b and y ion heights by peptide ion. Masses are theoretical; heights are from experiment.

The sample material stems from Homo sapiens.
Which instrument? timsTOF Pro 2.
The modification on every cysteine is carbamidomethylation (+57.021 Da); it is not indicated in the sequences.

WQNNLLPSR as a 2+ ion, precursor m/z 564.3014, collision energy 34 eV
813.458(100) y7+
585.372(55) y5+
472.288(54) y4+
699.415(46) y6+
941.516(36) y8+
315.145(22) b2+
359.204(9) y3+
769.399(7) b6+
543.231(7) b4+
953.484(7) b8+
262.151(5) y2+
429.188(5) b3+
656.315(4) b5+

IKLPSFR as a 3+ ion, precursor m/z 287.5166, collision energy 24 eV
355.270(100) b3+
619.356(87) y5+
322.187(74) y2+
506.272(62) y4+
270.181(53) b5++
409.219(47) y3+

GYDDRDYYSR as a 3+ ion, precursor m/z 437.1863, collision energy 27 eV
545.233(100) y8++
430.206(35) y6++
487.720(33) y7++
626.765(20) y9++
703.305(20) y5+
425.214(17) y3+
885.337(13) b7+
607.247(2) b5+

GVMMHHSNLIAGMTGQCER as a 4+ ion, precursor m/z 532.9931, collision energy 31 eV
505.213(100) y9++
750.320(94) y6+
504.231(72) b9++
592.251(63) y4+
232.600(63) y3++
649.272(61) y5+
390.668(47) b7++
596.292(43) b11++
1007.455(42) b9+
693.296(39) b6+
561.755(39) y10++
624.802(38) b12++
447.689(38) b8++
833.387(34) b16++
464.192(32) y3+
780.328(32) b7+
304.162(31) y2+
556.237(31) b5+
1009.419(31) y9+
419.178(30) b4+
560.773(30) b10++
894.371(29) b8+
881.360(26) y7+
1120.539(25) b10+
1122.503(13) y10+
288.138(13) b3+
1248.598(10) b12+
938.382(8) y8+